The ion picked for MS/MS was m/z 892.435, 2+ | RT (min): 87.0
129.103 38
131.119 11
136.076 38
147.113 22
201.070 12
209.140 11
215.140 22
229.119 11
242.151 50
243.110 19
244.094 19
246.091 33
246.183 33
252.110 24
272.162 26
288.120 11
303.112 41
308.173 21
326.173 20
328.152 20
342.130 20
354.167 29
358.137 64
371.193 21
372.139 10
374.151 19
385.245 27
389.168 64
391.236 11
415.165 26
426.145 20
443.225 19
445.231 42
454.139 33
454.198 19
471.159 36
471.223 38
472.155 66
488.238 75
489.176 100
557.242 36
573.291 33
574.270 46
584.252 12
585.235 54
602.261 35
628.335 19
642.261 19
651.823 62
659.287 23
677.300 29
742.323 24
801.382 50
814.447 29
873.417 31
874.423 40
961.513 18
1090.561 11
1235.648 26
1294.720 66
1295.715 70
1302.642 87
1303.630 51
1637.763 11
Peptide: (-17.03)-QELQPDEFPDRAEVK
Match confidence: near certain, 99%
Runners-up: none close
Mods: cyclisation to pyroglutamate on the N-terminus
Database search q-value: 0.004
Order not fixed by the main ion series: Q1-L3, P5-D6, P9-E13
Fragment matches: y11 1302.64 | y11^2 651.82 | y1-H2O 129.10 | y2 246.18 | b3 354.17 | y7 814.45 | y1 147.11 | a3 326.17 | y8 961.51 | b14 1637.76 | y9 1090.56

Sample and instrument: Species sampled: Nematostella vectensis. Sample conditions: material: whole polyps (3 females pooled); strain: North Carolina population; treatment: control (20 °C, normal conditions). The protease here was trypsin. For these measurements the instrument was Q Exactive and fragmentation was done by HCD.